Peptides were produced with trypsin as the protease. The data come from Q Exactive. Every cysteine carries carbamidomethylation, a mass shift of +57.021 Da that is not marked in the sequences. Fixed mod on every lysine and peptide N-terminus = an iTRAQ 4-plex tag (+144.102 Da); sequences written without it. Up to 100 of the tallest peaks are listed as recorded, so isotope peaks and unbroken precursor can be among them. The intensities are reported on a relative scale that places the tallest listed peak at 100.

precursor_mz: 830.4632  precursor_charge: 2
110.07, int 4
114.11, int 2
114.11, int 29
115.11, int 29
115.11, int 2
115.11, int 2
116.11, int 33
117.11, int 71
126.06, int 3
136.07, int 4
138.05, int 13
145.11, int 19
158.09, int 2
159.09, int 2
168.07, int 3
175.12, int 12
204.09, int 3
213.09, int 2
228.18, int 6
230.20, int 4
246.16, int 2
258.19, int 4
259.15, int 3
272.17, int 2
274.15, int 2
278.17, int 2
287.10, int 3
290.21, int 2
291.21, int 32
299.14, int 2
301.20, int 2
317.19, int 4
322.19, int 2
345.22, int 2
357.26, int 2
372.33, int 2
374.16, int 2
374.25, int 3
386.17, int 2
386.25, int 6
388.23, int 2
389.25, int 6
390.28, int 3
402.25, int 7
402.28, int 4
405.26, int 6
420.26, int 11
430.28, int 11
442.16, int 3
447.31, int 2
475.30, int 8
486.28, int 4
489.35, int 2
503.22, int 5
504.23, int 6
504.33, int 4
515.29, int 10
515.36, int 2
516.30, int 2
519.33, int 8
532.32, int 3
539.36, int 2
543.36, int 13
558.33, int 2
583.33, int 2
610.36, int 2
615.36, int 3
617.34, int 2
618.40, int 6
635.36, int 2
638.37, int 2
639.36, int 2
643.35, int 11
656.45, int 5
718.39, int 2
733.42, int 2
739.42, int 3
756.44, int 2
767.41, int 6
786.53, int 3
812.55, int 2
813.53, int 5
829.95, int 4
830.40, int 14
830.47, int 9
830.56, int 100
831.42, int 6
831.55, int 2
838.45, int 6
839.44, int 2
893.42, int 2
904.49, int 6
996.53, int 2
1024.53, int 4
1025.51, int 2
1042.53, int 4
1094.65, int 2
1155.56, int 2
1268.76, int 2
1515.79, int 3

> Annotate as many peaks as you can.
291.21: y1
420.26: y2
519.33: y3
618.40: y4
733.42: y5
904.49: y7
258.19: b1
386.25: b2
515.29: b3
643.35: b4
756.44: b5
1042.53: b8
402.25: y2-H2O
739.42: b5-NH3
1024.53: b8-H2O
1025.51: b8-NH3
230.20: a1
615.36: a4
287.10: int GND
386.17: int QEQ
145.11: intact tag
114.11: reporter ion
114.11: reporter ion
115.11: reporter ion
115.11: reporter ion
115.11: reporter ion
116.11: reporter ion
117.11: reporter ion
516.30: b3 iso1

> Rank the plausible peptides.
1) LQEQLGNDVVEK | secure

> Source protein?
Phosphomannomutase 2 (Pmm2, Q9Z2M7), residues 48 to 59.

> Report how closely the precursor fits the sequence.
Compared with the calculated m/z (830.4614), the error amounts to +2.1 ppm.